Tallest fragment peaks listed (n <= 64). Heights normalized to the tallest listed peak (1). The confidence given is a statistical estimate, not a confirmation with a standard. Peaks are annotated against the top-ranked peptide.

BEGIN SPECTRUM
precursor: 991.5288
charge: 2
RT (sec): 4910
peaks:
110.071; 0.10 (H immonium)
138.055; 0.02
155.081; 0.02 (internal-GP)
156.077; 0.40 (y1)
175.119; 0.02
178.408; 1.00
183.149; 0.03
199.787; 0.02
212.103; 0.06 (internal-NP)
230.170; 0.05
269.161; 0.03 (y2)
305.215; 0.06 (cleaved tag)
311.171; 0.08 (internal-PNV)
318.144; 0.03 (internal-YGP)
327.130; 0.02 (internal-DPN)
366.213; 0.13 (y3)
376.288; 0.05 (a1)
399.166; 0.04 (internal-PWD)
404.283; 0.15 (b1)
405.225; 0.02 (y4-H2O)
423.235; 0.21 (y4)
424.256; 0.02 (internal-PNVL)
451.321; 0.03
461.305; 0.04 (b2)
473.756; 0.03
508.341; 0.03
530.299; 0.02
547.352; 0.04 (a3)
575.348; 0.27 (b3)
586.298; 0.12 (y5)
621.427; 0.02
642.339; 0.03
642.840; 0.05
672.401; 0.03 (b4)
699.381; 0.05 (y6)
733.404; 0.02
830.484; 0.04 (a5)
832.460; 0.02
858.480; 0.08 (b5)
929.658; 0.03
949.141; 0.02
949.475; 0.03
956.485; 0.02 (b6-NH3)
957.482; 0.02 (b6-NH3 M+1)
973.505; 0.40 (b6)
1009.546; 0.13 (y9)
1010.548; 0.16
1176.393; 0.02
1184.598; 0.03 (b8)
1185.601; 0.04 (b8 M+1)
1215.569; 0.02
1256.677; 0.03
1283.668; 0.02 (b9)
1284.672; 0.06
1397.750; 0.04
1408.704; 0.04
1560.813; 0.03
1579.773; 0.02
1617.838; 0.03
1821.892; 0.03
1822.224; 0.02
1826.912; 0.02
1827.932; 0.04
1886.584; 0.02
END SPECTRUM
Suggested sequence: (+304.21)-VGNPWDPNVLYGPLH 99%
Modifications: a TMTpro tag on the N-terminus; Calculated monoisotopic mass: 1981.0382 Da; Precursor error: +2.4 ppm; Intensity explained: 58%; Bond coverage: 13 of 14; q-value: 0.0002; Source protein: Alpha-aminoadipic semialdehyde dehydrogenase (ALDH7A1, P49419); Residues: 359-373; Measured neutral mass: 1981.043 Da; Residues whose order the peaks leave open: P7-N8

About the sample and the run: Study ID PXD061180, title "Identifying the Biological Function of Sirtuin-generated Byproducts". The biological material was derived from Homo sapiens. Recorded for this sample: strain: HCT116; material: cell lysate; extract: soluble fraction after 48-58 °C heat gradient; multiplexed treatments: water control, O-acetyl-ADP-ribose, ADP-ribose, nicotinamide, NAD, AMP (1 mM each). Protease used: trypsin. MS2 spectra: HCD, acquired on Orbitrap Fusion Lumos.